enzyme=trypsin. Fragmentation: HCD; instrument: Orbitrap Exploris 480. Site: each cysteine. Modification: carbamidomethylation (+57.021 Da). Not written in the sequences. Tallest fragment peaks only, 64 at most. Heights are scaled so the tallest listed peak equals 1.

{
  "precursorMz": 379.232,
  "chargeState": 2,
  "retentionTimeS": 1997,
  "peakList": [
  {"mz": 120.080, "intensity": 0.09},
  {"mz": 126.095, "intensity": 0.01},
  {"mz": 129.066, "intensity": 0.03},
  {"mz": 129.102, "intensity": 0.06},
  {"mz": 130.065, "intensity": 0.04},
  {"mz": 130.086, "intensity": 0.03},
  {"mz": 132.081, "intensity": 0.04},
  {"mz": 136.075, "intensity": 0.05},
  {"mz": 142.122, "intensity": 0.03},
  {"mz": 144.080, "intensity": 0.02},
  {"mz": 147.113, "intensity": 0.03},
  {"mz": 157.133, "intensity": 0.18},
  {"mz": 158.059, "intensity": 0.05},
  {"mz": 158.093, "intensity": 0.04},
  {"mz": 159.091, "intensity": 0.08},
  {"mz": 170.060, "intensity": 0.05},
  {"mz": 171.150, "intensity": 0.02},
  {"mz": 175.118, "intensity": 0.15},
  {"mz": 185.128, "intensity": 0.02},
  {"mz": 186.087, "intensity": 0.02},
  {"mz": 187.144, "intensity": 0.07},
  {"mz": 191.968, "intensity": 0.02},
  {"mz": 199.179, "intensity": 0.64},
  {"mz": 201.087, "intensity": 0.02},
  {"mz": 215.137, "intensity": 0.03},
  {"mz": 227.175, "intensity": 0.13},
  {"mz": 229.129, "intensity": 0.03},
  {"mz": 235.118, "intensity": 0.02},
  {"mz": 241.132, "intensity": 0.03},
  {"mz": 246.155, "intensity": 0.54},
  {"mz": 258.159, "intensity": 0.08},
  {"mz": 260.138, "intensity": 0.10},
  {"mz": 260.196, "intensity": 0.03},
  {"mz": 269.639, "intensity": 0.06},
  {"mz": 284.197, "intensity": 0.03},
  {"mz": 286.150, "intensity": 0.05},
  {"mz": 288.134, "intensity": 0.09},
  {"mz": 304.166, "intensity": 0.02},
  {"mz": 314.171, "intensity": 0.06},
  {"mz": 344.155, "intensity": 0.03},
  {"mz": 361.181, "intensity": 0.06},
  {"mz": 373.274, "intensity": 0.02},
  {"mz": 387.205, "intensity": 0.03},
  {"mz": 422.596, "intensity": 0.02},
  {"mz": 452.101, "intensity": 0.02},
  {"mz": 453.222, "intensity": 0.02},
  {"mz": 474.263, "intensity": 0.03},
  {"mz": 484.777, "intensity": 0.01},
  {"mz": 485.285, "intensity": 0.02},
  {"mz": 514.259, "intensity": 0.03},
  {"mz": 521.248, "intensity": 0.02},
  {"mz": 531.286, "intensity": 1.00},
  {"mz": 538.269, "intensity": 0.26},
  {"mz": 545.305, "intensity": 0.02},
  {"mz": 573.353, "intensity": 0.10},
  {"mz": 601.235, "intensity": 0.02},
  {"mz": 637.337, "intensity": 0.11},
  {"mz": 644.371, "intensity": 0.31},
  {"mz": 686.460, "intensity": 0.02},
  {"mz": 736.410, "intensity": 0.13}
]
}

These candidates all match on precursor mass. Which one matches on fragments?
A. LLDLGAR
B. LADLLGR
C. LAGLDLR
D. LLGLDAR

D (LLGLDAR).

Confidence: 99%
Fragment assignments:
mz,ion
175.118,y1
246.155,y2
361.181,y3
474.263,y4
531.286,y5
644.371,y6
227.175,b2
284.197,b3
158.093,y1-NH3
229.129,y2-NH3
344.155,y3-NH3
514.259,y5-NH3
199.179,a2